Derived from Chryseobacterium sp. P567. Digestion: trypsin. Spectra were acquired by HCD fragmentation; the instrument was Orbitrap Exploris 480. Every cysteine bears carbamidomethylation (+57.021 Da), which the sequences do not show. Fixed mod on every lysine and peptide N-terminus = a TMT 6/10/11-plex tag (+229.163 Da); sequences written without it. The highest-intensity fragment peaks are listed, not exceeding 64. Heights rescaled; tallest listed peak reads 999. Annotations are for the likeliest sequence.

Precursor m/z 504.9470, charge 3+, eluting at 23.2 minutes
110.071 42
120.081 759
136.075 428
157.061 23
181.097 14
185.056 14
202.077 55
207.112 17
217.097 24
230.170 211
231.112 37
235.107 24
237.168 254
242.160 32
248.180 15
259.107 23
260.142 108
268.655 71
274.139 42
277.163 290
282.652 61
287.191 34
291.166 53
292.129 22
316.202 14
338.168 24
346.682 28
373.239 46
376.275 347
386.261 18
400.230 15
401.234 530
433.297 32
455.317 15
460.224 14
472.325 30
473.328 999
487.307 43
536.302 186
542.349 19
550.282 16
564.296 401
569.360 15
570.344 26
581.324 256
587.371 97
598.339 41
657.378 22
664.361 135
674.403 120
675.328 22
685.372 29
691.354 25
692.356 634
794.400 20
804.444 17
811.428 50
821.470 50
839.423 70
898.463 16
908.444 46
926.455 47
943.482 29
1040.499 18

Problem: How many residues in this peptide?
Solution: 9 amino acid residues.

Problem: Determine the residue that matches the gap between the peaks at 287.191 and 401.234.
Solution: The difference is 114.043, which corresponds to asparagine (N), residue mass 114.043.

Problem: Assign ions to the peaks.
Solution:
* 120.08 = imm. F
* 136.08 = imm. Y
* 207.11 = internal-FS-CO
* 217.10 = internal-FS-H2O
* 230.17 = cleaved tag
* 235.11 = internal-FS
* 237.17 = y_2 2+
* 287.19 = b_1
* 292.13 = internal-YQ
* 373.24 = a_2
* 376.28 = y_1
* 401.23 = b_2
* 455.32 = y_2-H2O
* 473.33 = y_2
* 536.30 = a_3
* 564.30 = b_3
* 569.36 = y_3-H2O
* 570.34 = y_3-NH3
* 587.37 = y_3
* 657.38 = y_4-NH3
* 664.36 = a_4
* 674.40 = y_4
* 675.33 = b_4-NH3
* 692.36 = b_4
* 804.44 = y_5-NH3
* 811.43 = a_5
* 821.47 = y_5
* 839.42 = b_5
* 898.46 = a_6
* 908.44 = b_6-H2O
* 926.46 = b_6
* 1040.50 = b_7

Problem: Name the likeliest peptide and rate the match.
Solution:
1. GNYQFSNPK - 99%

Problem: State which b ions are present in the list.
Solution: b1, b2, b3, b4, b5, b6 and b7.

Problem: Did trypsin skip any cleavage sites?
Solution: None.

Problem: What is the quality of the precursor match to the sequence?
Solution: The calculated m/z is 504.9452, so the error is +3.5 ppm.